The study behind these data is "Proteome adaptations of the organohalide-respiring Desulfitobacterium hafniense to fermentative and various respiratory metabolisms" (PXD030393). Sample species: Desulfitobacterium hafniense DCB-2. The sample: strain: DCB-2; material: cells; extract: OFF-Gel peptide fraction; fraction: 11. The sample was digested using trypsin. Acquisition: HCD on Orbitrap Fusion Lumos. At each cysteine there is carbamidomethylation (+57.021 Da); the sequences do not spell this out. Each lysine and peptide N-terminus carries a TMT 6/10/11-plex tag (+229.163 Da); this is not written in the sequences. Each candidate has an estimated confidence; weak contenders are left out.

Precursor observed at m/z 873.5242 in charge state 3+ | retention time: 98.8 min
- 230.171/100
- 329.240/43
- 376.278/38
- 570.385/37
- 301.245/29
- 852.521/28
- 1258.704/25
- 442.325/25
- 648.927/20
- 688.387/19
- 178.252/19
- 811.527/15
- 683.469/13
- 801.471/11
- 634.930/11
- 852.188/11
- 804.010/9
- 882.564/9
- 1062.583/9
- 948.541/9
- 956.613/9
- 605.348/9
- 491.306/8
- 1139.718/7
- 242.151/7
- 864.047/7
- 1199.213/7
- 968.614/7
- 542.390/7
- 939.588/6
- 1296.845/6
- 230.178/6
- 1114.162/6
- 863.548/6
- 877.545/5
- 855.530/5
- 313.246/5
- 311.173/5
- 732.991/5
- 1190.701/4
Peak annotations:
376.278 y1 +K
491.306 y2 +D
605.348 y3 +N
329.240 b1 +V
442.325 b2 +I
570.385 b3 +Q
683.469 b4 +I
811.527 b5 +Q
882.564 b6 +A
939.588 b7 +G
1296.845 b8 +K
648.927 b8^2
804.010 b11^2 +PVN
877.545 b12^2 +F
688.387 y4-64
801.471 y5-64
948.541 y6-64
1062.583 y7-64
1258.704 y9-64
301.245 a1
542.390 a3
852.188 precursor-64^3
242.151 IQ internal
311.173 PVN internal
230.171 intact tag
852.521 precursor-64^3 iso1
Suggested sequence: VIQIQAGKPVNFLM(+15.99)NDK (firm, 99%)
Modifications: oxidation on M14; Elemental formula: C110[13C]12H203N26[15N]3O31S; Theoretical neutral mass: 2617.5234 Da; Share of listed intensity explained: 83%; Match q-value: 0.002; Source protein: CoA-substrate-specific enzyme activase (Dhaf_3911, B8FSD8); Position in protein: 108-124; Protein's organism: Desulfitobacterium hafniense; Stretches of unproven order: P9-N11, L13-M14